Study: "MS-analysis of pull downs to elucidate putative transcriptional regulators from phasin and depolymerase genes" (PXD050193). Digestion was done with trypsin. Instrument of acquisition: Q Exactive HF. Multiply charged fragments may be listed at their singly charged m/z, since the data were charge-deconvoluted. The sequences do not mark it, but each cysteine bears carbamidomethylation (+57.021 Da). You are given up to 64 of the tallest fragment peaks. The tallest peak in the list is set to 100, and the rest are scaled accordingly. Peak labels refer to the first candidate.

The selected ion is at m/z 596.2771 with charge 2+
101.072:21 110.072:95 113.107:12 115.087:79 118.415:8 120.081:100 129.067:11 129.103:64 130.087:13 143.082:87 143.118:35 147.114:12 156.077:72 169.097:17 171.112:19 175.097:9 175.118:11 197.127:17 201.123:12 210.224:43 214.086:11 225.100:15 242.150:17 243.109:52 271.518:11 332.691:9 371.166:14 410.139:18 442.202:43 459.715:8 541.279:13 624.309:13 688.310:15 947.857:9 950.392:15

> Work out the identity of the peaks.
156.08  y1 +H
243.11  y2 +S
371.17  y3 +Q
442.20  y4 +A
541.28  y5 +V
688.31  y6 +M[Oxidation]
950.39  y8 +DF
143.08  b2 +AA
242.15  b3 +V
225.10  y2-18
624.31  y6-64
115.09  a2
143.12  AV-28 internal
171.11  AV internal
410.14  DFM[Oxidation] internal
101.07  immonium Q
110.07  immonium H
120.08  immonium F

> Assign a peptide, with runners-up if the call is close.
AAVDFM[Oxidation]VAQSH
Posterior probability: 99%

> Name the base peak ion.
Assignment for m/z 120.081: immonium F, i.e. the immonium ion of phenylalanine.

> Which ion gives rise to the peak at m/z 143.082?
The m/z 143.082 peak is b2, meaning the first 2 residues (AA), charge 1+.

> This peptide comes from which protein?
Putative cytochrome c-type protein (nosC, Q7WX89), residues 122 to 132 (other genes whose proteins hold it: 1).

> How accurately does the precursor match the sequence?
We calculate m/z 596.2768, so the error is +0.5 ppm.